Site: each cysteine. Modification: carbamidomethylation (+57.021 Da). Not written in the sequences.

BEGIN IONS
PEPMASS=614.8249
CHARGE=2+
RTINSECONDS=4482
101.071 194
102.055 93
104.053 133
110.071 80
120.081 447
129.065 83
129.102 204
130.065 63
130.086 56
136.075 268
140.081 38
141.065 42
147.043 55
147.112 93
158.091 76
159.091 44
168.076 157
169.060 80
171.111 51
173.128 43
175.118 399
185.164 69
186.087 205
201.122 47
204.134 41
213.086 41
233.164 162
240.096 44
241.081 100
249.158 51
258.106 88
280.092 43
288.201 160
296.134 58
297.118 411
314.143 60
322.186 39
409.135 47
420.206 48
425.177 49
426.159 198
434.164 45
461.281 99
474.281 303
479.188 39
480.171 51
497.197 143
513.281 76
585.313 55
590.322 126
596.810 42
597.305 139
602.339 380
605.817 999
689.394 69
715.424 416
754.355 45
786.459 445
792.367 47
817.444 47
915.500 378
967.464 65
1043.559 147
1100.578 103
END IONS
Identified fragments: {"175.118": "y1", "288.201": "y2", "474.281": "y3", "602.339": "y4", "715.424": "y5", "786.459": "y6", "915.500": "y7", "1043.559": "y8", "1100.578": "y9", "186.087": "b2", "314.143": "b3", "585.313": "y4-NH3", "513.281": "y8-H2O++", "168.076": "b2-H2O", "169.060": "b2-NH3", "296.134": "b3-H2O", "297.118": "b3-NH3", "425.177": "b4-H2O", "426.159": "b4-NH3", "497.197": "b5-NH3", "101.071": "a1", "158.091": "a2", "605.817": "precursor-H2O++", "240.096": "int(QE-H2O)", "258.106": "int(QE)", "102.055": "Imm-E", "159.091": "Imm-W"}
Peptide call: QGQEALQWLR, probability 99%
PTMs: none
Molecular formula: C54H85N17O16
Precursor error: -0.6 ppm
Share of listed intensity explained: 65%
Bond coverage: 9 of 9
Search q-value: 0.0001
Neutral mass: 1227.635 Da
Order not shown by the fragments: none

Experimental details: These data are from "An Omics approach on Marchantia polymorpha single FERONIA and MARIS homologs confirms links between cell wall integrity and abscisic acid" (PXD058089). The sample derives from Marchantia polymorpha. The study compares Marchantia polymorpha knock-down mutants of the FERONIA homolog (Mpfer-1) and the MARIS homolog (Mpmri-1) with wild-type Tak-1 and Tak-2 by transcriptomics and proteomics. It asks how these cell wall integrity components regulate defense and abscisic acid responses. Sample details: run type: fraction series; material: thallus with rhizoids; pooled conditions: Tak-1, Tak-2, Mpfer-1, Mpmri-1; extract: strong cation exchange fractionation; fraction: SCX fraction 8. Protein cleavage by trypsin. Spectra from Q Exactive Plus, fragmentation method HCD.